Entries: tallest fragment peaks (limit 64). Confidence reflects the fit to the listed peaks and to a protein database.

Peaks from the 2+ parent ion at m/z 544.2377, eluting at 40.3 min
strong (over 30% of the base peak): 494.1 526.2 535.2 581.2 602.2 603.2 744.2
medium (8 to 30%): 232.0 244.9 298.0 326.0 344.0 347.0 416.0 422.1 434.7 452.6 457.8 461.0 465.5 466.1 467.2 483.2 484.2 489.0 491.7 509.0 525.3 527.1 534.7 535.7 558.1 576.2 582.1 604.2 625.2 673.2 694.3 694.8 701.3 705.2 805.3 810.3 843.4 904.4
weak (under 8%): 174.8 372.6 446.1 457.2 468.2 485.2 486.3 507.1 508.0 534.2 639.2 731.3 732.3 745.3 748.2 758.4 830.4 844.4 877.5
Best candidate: EDVYSFDGR [99%]
Modifications: none; Chemical formula: C47H66N12O18; Calculated monoisotopic mass: 1086.4618 Da; Mass error: -0.9 ppm; Share of listed intensity explained: 41%; Backbone bonds with an ion: 6 of 8; Observed mass: 1086.461 Da
Ions assigned:
  232.0 y2
  347.0 y3
  494.1 y4
  581.2 y5
  744.2 y6
  372.6 y6^2
  843.4 y7
  422.1 y7^2
  244.9 b2
  344.0 b3
  507.1 b4
  326.0 b3-18
  489.0 b4-18
  576.2 b5-18
  535.2 p-18^2
  582.1 y5 iso1
  745.3 y6 iso1
  844.4 y7 iso1

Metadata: Species: Rhizobium cf. leguminosarum. Experimental condition: material: whole cell lysate; treatment: sulfoquinovose. The peptides come from proteins digested with trypsin. The instrument was LTQ Orbitrap Elite, and the fragmentation method was CID. Low-resolution MS/MS; allow 0.5 m/z on fragment masses.